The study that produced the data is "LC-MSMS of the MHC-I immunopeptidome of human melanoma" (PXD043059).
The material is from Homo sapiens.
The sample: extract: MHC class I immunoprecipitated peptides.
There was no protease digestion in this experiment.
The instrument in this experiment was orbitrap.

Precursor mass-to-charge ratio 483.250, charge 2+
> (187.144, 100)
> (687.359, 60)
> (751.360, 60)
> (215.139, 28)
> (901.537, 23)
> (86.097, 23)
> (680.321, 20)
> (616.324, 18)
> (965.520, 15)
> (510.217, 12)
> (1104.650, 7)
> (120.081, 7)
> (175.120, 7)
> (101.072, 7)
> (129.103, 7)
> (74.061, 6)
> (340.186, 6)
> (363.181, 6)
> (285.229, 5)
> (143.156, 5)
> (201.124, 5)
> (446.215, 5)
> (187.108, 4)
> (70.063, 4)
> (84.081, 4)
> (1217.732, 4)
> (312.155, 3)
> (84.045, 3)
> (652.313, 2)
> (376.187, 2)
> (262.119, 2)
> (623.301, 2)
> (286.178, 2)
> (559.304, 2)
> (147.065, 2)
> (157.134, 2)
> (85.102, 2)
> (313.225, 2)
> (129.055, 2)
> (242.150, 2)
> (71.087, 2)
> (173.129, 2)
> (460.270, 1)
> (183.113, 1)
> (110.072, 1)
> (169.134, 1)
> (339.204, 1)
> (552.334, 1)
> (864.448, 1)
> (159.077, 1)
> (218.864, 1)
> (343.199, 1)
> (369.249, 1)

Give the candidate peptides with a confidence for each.
TLAGIM(+15.99)GMR, near certain

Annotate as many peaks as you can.
y1 +R (175.120); y3 +GM (363.181); y4 +M(+15.99) (510.217); y5 +I (623.301); y5++ (312.155); y6 +G (680.321); y7 +A (751.360); y7++ (376.187); y8 +L (864.448); b2 +TL (215.139); b3 +A (286.178); b4 +G (343.199); y5-CH4SO (559.304); y6-CH4SO (616.324); y7-CH4SO (687.359); a1 (74.061); a2 (187.144); internal LAG (242.150); L/I immonium (86.097)